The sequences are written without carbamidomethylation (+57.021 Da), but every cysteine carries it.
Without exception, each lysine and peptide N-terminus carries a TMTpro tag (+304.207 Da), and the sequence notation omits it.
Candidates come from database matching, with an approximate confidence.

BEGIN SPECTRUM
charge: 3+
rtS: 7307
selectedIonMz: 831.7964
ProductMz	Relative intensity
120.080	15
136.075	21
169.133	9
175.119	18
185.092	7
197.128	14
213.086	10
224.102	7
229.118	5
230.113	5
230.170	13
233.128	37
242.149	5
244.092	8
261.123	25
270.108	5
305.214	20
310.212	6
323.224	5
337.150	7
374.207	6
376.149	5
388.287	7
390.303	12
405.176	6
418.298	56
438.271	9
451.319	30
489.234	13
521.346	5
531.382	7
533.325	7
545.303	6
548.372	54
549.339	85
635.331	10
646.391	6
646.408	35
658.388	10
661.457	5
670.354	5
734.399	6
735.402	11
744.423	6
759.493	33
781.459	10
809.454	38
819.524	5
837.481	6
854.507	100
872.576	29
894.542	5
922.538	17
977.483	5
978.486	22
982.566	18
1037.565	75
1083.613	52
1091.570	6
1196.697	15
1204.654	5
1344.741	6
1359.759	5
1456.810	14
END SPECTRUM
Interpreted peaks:
- 175.119: y1
- 545.303: y4
- 658.388: y5
- 854.507: y7
- 982.566: y8
- 1083.613: y9
- 1196.697: y10
- 1359.759: y11
- 1456.810: y12
- 418.298: b1
- 549.339: b2
- 646.391: b3
- 809.454: b4
- 922.538: b5
- 1037.565: b6
- 837.481: y7-NH3
- 390.303: a1
- 521.346: a2
- 781.459: a4
- 894.542: a5
- 169.133: internal-PV-CO
- 185.092: internal-DP-CO
- 197.128: internal-PV
- 213.086: internal-DP
- 229.118: internal-LD
- 230.113: internal-TQ
- 233.128: internal-PY-CO
- 242.149: internal-IQ
- 261.123: internal-PY
- 310.212: internal-PVI
- 374.207: internal-PYL
- 376.149: internal-DPY
- 438.271: internal-QPVI
- 489.234: internal-PYLD
- 136.075: imm Y
- 305.214: whole tag
Candidate: LMPYLDPYITQPVIQIER (firm, 99%)
Formula: C110[13C]7H186N24[15N]2O31S
Calculated monoisotopic mass: 2492.3674 Da
Precursor error: +0.0 ppm
Explained intensity: 68%
Organism: Mus musculus
Observed mass: 2492.367 Da

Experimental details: Sample origin: Mus musculus. Experimental condition: material: chondrocytes; extract: total protein (unenriched); fraction: 03. Cleaved with trypsin. Measured on Orbitrap Fusion Lumos.